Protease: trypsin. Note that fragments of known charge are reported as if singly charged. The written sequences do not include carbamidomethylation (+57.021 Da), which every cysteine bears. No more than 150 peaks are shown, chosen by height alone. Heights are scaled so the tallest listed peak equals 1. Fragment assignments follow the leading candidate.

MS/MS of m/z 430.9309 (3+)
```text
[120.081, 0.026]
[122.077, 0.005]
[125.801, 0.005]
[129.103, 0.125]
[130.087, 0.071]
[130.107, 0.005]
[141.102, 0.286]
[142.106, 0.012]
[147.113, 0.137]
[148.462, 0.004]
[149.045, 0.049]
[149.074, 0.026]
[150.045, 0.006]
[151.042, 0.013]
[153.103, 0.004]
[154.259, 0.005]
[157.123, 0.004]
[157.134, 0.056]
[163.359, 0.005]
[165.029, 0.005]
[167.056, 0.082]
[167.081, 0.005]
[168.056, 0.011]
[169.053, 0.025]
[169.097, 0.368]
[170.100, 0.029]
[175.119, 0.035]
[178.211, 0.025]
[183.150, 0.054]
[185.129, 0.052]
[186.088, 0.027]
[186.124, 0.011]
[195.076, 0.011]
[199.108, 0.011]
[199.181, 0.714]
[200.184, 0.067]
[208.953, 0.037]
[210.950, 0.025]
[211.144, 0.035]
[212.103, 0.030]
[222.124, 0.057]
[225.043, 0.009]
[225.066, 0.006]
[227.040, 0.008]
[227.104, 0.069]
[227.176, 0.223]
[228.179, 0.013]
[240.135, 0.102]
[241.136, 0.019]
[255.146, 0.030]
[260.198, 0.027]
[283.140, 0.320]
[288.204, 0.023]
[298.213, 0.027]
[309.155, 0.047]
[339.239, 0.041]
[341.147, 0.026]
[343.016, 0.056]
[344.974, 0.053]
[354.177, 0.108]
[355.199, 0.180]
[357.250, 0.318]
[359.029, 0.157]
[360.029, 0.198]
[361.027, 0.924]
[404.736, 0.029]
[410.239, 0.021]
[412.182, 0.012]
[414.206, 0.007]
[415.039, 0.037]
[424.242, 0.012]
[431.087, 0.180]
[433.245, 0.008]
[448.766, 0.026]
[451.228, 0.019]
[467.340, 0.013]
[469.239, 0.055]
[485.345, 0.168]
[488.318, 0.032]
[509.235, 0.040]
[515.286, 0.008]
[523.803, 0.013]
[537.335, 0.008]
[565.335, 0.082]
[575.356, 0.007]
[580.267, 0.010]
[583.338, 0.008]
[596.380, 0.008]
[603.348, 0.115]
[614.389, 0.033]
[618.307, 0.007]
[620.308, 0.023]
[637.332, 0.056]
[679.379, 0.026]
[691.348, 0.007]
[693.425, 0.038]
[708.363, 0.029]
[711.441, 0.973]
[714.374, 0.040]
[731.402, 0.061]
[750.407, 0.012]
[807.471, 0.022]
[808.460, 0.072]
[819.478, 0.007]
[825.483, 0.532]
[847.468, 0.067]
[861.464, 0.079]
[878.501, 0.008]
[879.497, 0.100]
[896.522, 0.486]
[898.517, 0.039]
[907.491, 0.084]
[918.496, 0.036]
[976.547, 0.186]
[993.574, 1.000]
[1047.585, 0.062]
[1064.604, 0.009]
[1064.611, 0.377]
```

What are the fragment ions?
y1-H2O at 129.103; y1-NH3 at 130.087; y1-H2O M+1 at 130.107; internal AP-CO at 141.102; internal AP-CO M+1 at 142.106; y1 at 147.113; internal IA-CO at 157.134; internal AP at 169.097; internal AP M+1 at 170.100; internal PI-CO at 183.150; internal IA at 185.129; internal AN at 186.088; internal PE-CO at 199.108; a2 at 199.181; a2 M+1 at 200.184; internal PI at 211.144; internal NP at 212.103; internal PE at 227.104; b2 at 227.176; b2 M+1 at 228.179; internal APA at 240.135; internal APA M+1 at 241.136; y2 at 260.198; internal PAN at 283.140; b3 at 298.213; y3-H2O at 339.239; internal NPE at 341.147; internal APAN at 354.177; internal PEK at 355.199; y3 at 357.250; y7-NH3^2 at 404.736; internal ANPE at 412.182; y8^2 at 448.766; internal NPEK at 469.239; y4 at 485.345; internal PANPE at 509.235; y10-H2O^2 at 523.803; internal PEKPI at 565.335; y5-H2O at 596.380; y5 at 614.389; internal PANPEK at 637.332; y6-H2O at 693.425; y6 at 711.441; y7-H2O at 807.471; y7-NH3 at 808.460; y7 at 825.483; y8-NH3 at 879.497; y8 at 896.522; y9-NH3 at 976.547; y9 at 993.574; y10-NH3 at 1047.585; y10 at 1064.611

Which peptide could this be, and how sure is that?
IIAPANPEKPIK
ID confidence: high
Not ruled out: none

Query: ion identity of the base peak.
The ion at m/z 993.574 is y9, corresponding to the last 9 residues (PANPEKPIK), charge 1+.

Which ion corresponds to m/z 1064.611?
m/z 1064.611, ion y10, the last 10 residues (APANPEKPIK), charge 1+.

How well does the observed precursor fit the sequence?
The theoretical value, m/z 430.9309, yields a relative error of +0.1 ppm.